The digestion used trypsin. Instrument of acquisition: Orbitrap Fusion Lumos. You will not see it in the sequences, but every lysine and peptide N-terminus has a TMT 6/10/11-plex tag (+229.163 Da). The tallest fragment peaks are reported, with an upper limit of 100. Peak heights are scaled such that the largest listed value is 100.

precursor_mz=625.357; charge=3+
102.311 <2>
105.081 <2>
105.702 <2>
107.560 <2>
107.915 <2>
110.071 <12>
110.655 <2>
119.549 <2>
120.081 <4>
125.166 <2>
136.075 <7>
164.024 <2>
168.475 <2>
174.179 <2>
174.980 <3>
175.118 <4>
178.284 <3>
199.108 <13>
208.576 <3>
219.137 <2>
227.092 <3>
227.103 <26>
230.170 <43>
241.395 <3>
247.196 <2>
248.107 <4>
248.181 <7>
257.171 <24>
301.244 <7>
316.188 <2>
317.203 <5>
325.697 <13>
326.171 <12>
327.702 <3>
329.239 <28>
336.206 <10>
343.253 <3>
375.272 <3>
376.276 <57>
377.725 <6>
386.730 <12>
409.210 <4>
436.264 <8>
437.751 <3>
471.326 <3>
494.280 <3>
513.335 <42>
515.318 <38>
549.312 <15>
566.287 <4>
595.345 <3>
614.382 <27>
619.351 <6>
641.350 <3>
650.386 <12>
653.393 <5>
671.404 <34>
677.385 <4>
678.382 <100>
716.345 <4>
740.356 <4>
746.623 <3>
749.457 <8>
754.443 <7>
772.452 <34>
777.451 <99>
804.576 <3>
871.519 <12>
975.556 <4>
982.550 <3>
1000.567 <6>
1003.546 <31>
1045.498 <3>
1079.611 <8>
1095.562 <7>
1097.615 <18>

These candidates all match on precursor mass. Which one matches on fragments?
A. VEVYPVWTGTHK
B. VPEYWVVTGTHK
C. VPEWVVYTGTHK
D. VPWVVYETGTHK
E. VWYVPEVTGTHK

It is E, VWYVPEVTGTHK. Ion types: b and y; matched: 9 for A, 12 for B, 9 for C, 9 for D and 18 for E.

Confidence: near certain, 99%
Peak identities: 110.071 imm(H), 136.075 imm(Y), 199.108 int. PE-CO, 227.103 int. PE, 230.170 cleaved tag, 257.171 y(2)(2+), 301.244 a(1), 326.171 int. VPE, 329.239 b(1), 336.206 y(4)(2+), 376.276 y(1), 377.725 y(5)-H2O(2+), 386.730 y(5)(2+), 436.264 y(6)(2+), 513.335 y(2), 515.318 b(2), 549.312 y(8)(2+), 614.382 y(3), 619.351 parent-H2O(3+), 650.386 a(3), 653.393 y(4)-H2O, 671.404 y(4), 678.382 b(3), 749.457 a(4), 754.443 y(5)-H2O, 772.452 y(5), 777.451 b(4), 871.519 y(6), 975.556 a(6), 982.550 y(7)-H2O, 1000.567 y(7), 1003.546 b(6), 1079.611 y(8)-H2O, 1097.615 y(8)